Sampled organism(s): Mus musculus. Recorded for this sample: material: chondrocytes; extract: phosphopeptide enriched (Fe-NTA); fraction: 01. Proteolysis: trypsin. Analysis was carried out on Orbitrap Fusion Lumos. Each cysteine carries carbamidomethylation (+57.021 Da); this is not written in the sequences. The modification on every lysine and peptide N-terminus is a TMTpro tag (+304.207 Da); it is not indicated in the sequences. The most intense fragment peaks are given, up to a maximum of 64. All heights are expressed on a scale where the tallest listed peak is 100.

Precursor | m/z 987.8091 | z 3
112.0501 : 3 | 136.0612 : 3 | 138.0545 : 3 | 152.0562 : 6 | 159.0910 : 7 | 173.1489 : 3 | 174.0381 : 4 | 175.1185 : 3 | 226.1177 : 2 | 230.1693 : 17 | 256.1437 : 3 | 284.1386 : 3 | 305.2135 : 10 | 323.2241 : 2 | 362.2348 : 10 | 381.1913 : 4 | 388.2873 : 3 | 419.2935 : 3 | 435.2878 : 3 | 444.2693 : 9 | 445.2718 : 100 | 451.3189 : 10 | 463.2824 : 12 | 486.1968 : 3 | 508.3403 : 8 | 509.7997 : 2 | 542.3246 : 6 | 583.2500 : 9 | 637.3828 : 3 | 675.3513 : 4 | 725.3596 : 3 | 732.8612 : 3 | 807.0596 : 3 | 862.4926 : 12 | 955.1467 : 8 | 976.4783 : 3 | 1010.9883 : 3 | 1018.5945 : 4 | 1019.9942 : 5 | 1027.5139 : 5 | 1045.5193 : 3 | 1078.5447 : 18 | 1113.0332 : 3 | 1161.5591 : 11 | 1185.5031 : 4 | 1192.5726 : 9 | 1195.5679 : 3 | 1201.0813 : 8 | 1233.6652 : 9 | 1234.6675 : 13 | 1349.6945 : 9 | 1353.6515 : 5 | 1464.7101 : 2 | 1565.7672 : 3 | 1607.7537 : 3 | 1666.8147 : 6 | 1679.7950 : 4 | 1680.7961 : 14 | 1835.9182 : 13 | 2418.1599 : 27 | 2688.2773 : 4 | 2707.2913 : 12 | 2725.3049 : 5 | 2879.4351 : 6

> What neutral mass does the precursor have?
2960.405 Da, calculated as (m/z − 1.00728) × 3.

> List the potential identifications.
GT[Phospho]PPWSDGLTTDDSERPQEGK [0.90]; else GTPPWS[Phospho]DGLTTDDSERPQEGK [0.10]

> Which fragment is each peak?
{"451.3189": "y1", "508.3403": "y2", "637.3828": "y3", "862.4926": "y5", "1018.5945": "y6", "509.7997": "y6²⁺", "1234.6675": "y8", "1349.6945": "y9", "675.3513": "y9²⁺", "1464.7101": "y10", "732.8612": "y10²⁺", "1565.7672": "y11", "1666.8147": "y12", "976.4783": "y15²⁺", "1019.9942": "y16²⁺", "1113.0332": "y17²⁺", "1161.5591": "y18²⁺", "807.0596": "y19³⁺", "362.2348": "b1", "1010.9883": "y16-H2O²⁺", "1201.0813": "y19-H2O²⁺", "445.2718": "b2-H3PO4", "542.3246": "b3-H3PO4", "1027.5139": "b7-H3PO4", "955.1467": "precursor-H3PO4³⁺", "226.1177": "internal PQ", "256.1437": "internal PW-CO", "284.1386": "internal PW", "381.1913": "internal PPW", "486.1968": "internal PWSD", "583.2500": "internal PPWSD", "159.0910": "immonium W", "305.2135": "tag ion"}